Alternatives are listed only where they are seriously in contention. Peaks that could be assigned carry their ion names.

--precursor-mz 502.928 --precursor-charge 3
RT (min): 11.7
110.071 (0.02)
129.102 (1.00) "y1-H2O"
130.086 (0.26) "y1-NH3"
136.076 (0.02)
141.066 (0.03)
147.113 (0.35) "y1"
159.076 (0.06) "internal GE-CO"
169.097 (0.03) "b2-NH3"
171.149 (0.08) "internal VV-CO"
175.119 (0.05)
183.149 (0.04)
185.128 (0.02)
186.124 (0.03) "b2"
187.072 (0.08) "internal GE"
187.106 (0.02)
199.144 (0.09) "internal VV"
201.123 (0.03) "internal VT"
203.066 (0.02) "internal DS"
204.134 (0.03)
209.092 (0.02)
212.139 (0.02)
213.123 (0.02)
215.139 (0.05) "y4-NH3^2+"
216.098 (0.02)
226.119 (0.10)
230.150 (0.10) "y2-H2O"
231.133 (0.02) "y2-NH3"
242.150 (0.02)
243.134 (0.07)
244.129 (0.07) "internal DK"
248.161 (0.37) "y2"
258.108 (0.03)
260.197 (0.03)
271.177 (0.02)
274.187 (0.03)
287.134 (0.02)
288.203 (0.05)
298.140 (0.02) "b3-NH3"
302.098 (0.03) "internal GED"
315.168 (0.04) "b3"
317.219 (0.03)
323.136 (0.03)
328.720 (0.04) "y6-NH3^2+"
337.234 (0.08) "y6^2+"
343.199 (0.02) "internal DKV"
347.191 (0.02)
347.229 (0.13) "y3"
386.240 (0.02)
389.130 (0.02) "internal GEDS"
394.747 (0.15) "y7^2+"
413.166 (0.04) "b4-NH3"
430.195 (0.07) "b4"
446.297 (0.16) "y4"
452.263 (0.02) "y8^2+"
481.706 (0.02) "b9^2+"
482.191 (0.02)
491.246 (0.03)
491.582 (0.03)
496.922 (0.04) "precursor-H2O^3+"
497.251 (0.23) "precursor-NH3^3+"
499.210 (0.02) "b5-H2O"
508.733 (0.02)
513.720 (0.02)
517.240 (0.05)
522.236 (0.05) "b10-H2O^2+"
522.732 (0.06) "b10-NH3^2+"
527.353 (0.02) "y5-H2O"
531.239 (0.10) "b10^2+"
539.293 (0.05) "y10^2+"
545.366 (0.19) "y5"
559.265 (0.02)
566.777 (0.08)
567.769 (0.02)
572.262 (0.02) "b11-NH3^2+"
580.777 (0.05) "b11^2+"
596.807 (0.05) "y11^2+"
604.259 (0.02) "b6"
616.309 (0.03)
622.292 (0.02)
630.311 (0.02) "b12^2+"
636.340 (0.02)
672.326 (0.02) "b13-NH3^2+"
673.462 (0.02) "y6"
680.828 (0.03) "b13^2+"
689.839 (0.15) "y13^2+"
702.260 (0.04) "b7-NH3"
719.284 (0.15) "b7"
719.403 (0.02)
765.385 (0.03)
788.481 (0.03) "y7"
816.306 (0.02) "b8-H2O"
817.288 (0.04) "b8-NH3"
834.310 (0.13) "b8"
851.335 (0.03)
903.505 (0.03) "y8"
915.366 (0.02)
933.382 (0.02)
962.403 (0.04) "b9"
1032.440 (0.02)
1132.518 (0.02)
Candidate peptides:
* KGEDSSDDKVVVTK | 99%
Modified residues: none
Elemental formula: C62H107N17O26
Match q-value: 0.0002
Source protein: Neurofilament medium polypeptide (Nefm, P08553)
Residues: 775-788
Species: Mus musculus
Measured neutral mass: 1505.762 Da

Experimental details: The sample originates from Mus musculus. The sample: material: brain tryptic digest; dose: 500 ng peptide injected. The proteins underwent trypsin digestion. MS instrument: Q Exactive | fragmentation: HCD.